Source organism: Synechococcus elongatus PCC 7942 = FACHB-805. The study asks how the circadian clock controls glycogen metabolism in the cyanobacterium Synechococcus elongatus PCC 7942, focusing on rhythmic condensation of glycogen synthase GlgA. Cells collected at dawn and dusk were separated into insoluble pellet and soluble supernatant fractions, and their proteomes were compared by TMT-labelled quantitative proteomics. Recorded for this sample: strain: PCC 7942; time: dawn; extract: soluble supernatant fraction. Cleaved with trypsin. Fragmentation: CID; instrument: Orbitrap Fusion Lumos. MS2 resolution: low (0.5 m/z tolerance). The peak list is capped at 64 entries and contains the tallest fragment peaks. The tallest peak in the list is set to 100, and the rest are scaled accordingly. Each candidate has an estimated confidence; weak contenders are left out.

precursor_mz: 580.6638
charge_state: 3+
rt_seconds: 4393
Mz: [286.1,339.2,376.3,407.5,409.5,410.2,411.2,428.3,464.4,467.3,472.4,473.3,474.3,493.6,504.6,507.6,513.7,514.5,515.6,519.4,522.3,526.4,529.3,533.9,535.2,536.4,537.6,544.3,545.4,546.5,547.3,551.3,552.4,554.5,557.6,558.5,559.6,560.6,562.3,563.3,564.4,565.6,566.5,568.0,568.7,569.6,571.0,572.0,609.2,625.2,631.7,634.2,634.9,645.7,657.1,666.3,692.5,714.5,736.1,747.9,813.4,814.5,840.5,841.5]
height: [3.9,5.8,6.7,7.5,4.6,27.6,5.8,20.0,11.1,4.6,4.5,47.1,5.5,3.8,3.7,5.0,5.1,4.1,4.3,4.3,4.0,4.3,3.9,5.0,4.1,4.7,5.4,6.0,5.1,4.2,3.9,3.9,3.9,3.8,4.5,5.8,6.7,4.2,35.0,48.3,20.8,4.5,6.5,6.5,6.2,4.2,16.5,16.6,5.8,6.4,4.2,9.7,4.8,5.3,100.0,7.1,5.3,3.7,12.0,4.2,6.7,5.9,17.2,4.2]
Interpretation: (+42.01)-VQSAPSTEAIQLPK(+229.16)
Confidence: near certain
Elemental formula: C74[13C]4H131N18[15N]O25; Calculated monoisotopic mass: 1738.9668 Da; Intensity explained: 37%; Measured neutral mass: 1738.970 Da
Interpreted peaks:
y1	376.3
b4-18	410.2
b4	428.3
y2	473.3
y2 13C	474.3
b12^2+	634.2
y10^2+	657.1
y4	714.5
y12^2+	736.1